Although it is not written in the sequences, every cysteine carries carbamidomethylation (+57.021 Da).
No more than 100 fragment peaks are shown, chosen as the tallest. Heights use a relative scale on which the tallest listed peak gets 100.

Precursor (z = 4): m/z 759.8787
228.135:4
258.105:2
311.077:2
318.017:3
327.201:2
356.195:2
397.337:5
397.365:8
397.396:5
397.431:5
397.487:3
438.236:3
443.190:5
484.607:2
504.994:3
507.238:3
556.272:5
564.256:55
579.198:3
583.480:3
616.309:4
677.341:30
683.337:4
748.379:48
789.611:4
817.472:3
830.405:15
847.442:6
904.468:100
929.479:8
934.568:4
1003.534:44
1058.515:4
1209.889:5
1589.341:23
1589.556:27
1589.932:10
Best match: DVKPDQFVECFIAEQNLVGVAIGCATR, probability 0.90
Mods: only the fixed ones; Calculated monoisotopic mass: 3035.4845 Da; Mass error: +0.4 ppm; Bonds covered: 11 of 26; Precursor neutral mass: 3035.486 Da
Ions assigned:
mz,ion
228.135,internal NL
327.201,internal NLV
356.195,internal QNL
443.190,internal AEQN
507.238,y4
564.256,y5
677.341,y6
683.337,b6
748.379,y7
830.405,b7
847.442,y8
904.468,y9
929.479,b8
1003.534,y10
1058.515,b9

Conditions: The sample derives from Schistosoma mansoni. Sample details: material: esophageal fragment; time: adult, 45 days after mouse infection. Proteolysis: trypsin.